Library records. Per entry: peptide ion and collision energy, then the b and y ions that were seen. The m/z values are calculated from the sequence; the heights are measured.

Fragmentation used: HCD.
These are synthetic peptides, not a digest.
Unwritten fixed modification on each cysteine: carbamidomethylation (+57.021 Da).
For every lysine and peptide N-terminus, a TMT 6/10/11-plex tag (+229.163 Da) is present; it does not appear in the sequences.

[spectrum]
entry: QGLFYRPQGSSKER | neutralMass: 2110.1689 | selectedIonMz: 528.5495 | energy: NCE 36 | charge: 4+
m/z|RelativeIntensity|annotation
120.081|254|immonium F
175.119|555|y1+
304.162|16|y2+
358.229|95|b1+
373.210|111|y8+++
374.729|16|y4++
415.250|254|b2+
418.245|16|y5++
446.756|95|y6++
479.598|16|y10+++
497.787|222|b6++
510.785|127|y7++
559.312|999|y8++
585.323|159|y13+++
603.346|206|b12+++
610.343|32|b8++
637.362|285|y9++
638.854|48|b9++
646.360|682|b13+++
675.403|317|b4+
682.370|32|b10++
718.894|32|y10++
725.886|32|b11++
792.428|63|y11++
838.466|79|b5+
848.970|32|y12++
877.481|254|y13++
892.505|48|y6+
1117.616|16|y8+

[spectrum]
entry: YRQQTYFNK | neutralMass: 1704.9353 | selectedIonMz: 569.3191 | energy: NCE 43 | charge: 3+
m/z|RelativeIntensity|annotation
275.171|270|b2++
339.200|150|b3++
376.276|669|y1+
393.234|310|b1+
403.230|130|b4++
453.753|220|b5++
490.319|999|y2+
535.285|250|b6++
549.335|290|b2+
608.819|110|b7++
637.387|729|y3+
665.841|100|b8++
677.393|150|b3+
800.450|260|y4+
805.452|50|b4+
901.498|110|y5+
906.500|80|b5+
1029.557|30|y6+
1069.563|70|b6+
1157.615|30|y7+
1330.674|30|b8+

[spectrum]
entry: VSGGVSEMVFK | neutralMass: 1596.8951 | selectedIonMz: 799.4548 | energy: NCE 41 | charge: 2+
m/z|RelativeIntensity|annotation
329.239|699|b1+
376.276|999|y1+
416.271|270|b2+
523.344|719|y2+
530.314|539|b4+
622.413|290|y3+
629.382|330|b5+
716.414|330|b6+
753.453|220|y4+
845.457|949|b7+
882.496|90|y5+
969.528|160|y6+
976.497|490|b8+
1068.596|30|y7+
1075.566|230|b9+
1125.618|40|y8+
1182.639|40|y9+
1222.634|50|b10+
1269.671|140|y10+

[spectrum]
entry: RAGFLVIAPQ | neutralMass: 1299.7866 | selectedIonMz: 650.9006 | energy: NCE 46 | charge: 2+
m/z|RelativeIntensity|annotation
147.076|539|y1+
244.129|999|y2+
315.166|50|y3+
386.271|110|b1+
387.745|280|b5++
437.279|180|b6++
457.308|20|b2+
493.821|30|b7++
514.330|30|b3+
661.398|270|b4+
774.482|529|b5+
873.551|320|b6+
986.635|80|b7+

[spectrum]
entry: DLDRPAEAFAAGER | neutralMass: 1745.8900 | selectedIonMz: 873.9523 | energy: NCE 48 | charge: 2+
m/z|RelativeIntensity|annotation
175.119|969|y1+
304.162|60|y2+
345.197|999|b1+
361.183|120|y3+
432.220|100|y4+
458.281|240|b2+
503.257|100|y5+
513.775|130|b7++
549.293|60|b8++
573.308|689|b3+
622.827|50|b9++
650.326|70|y6+
658.346|50|b10++
721.363|200|y7+
722.375|90|b12++
729.409|30|b4+
850.405|60|y8+
921.442|60|y9+
1018.495|180|y10+
1026.542|30|b7+

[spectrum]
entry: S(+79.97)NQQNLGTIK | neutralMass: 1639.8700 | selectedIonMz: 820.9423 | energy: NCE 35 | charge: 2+
m/z|RelativeIntensity|annotation
376.276|999|y1+
397.169|200|b1+
489.360|310|y2+
511.211|30|b2+
590.407|200|y3+
639.270|90|b3+
647.429|689|y4+
760.513|290|y5+
767.329|70|b4+
874.556|240|y6+
881.372|80|b5+
994.456|50|b6+
1002.615|120|y7+
1130.673|70|y8+
1244.716|80|y9+

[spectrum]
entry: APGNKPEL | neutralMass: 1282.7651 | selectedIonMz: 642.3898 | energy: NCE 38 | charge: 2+
m/z|RelativeIntensity|annotation
301.207|999|b1+
358.197|100|y3+
398.260|20|b2+
455.282|20|b3+
463.795|350|b5++
492.290|210|y7++
512.321|20|b6++
569.324|70|b4+
576.843|340|b7++
715.455|90|y4+
886.520|80|y6+
926.582|20|b5+
983.572|899|y7+

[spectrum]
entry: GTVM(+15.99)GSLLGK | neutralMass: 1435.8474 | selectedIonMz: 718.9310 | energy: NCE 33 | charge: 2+
m/z|RelativeIntensity|annotation
287.192|285|b1+
376.276|285|y1+
388.239|571|b2+
433.297|999|y2+
487.308|571|b3+
546.381|428|y3+
634.343|143|b4+
659.465|285|y4+
746.497|143|y5+
803.519|428|y6+

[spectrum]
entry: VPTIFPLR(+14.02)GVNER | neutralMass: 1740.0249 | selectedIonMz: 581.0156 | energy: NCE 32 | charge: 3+
m/z|RelativeIntensity|annotation
175.119|320|y1+
329.239|589|b1+
477.778|20|y8++
517.273|20|y4+
527.339|130|b3+
551.312|20|y9++
574.294|170|y5+
584.376|40|b8++
607.854|20|y10++
640.423|280|b4+
658.378|20|y11++
662.421|20|b10++
706.904|999|y12++
719.443|30|b11++
783.964|210|b12++
787.492|140|b5+
997.628|10|b7+

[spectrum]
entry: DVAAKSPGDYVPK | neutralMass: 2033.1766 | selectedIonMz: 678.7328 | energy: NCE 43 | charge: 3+
m/z|RelativeIntensity|annotation
237.168|20|y2++
345.197|509|b1+
376.276|210|y1+
444.266|190|b2+
472.302|110|b5++
473.328|999|y2+
515.303|210|b3+
515.818|80|b6++
572.397|40|y3+
586.340|120|b4+
592.856|20|b8++
650.369|360|b9++
731.901|50|b10++
735.460|40|y4+
781.435|10|b11++
845.501|20|y12++
943.598|20|b5+
1004.561|20|y7+
1030.630|10|b6+
1091.593|10|y8+
1299.731|20|b9+

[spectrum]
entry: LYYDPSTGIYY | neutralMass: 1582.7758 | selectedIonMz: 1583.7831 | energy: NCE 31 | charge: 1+
m/z|RelativeIntensity|annotation
343.254|140|b1+
345.145|10|y2+
506.318|180|b2+
669.381|110|b3+
784.408|999|b4+
800.383|30|y7+
881.461|20|b5+
968.493|50|b6+
1069.540|30|b7+
1126.562|110|b8+
1239.646|80|b9+
1402.709|30|b10+

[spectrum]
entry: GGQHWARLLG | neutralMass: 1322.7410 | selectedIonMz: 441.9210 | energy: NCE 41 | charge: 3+
m/z|RelativeIntensity|annotation
189.123|50|y2+
287.192|130|b1+
302.207|20|y3+
305.169|130|b4++
344.213|579|b2+
398.209|90|b5++
426.746|20|y7++
433.727|60|b6++
458.309|80|y4+
472.272|999|b3+
511.778|50|b7++
529.346|509|y5+
609.331|160|b4+
715.425|430|y6+
852.484|30|y7+